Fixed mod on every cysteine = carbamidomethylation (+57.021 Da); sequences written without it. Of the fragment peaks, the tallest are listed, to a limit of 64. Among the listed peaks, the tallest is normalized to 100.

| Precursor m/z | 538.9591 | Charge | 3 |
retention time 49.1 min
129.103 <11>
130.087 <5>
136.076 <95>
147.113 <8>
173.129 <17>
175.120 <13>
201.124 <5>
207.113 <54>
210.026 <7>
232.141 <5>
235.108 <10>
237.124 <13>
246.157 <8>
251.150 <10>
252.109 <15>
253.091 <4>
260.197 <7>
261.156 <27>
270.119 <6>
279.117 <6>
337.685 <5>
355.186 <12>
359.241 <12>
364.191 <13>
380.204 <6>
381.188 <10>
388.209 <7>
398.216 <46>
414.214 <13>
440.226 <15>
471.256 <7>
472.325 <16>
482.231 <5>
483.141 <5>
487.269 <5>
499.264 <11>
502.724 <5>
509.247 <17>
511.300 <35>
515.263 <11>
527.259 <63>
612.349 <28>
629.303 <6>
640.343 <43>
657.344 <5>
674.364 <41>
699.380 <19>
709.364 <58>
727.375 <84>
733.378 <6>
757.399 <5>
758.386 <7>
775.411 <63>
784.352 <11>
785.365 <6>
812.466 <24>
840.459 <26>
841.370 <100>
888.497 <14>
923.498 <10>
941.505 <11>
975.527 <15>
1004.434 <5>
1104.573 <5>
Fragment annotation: 129.10 = y1-H2O | 130.09 = y1-NH3 | 136.08 = imm. Y | 147.11 = y1 | 173.13 = int SL-CO | 201.12 = int SL | 251.15 = int LH | 252.11 = int HN | 261.16 = y2 | 337.69 = y5^2 | 355.19 = b7-H2O^2 | 364.19 = b7^2 | 380.20 = y3-H2O | 381.19 = y3-NH3 | 388.21 = y6^2 | 398.22 = y3 | 414.21 = int YLH | 440.23 = b4 | 471.26 = b9^2 | 499.26 = a5 | 509.25 = b5-H2O | 511.30 = y4 | 515.26 = int TYLH | 527.26 = b5 | 612.35 = a6 | 640.34 = b6 | 657.34 = y5-NH3 | 674.36 = y5 | 699.38 = a7 | 709.36 = b7-H2O | 727.38 = b7 | 757.40 = y6-H2O | 758.39 = y6-NH3 | 775.41 = y6 | 812.47 = a8 | 840.46 = b8 | 888.50 = y7 | 923.50 = b9-H2O | 941.51 = b9 | 975.53 = y8 | 1104.57 = b10
Peptide call: RPGESLSLTYLHNK
Reliability: secure
Alternatives: n/a
PTMs: none
Precursor mass error: +1.8 ppm
Intensity explained: 75%
Cleavages seen: 10 of 13
Source protein: Probable periplasmic serine endoprotease DegP-like (htrA, D8DWJ3)
Protein positions: 360-373
Order taken from the database: R1-E4

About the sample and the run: This sample is of Segatella baroniae B14 origin. The digest was prepared with trypsin. MS instrument: Q Exactive HF | fragmentation: HCD.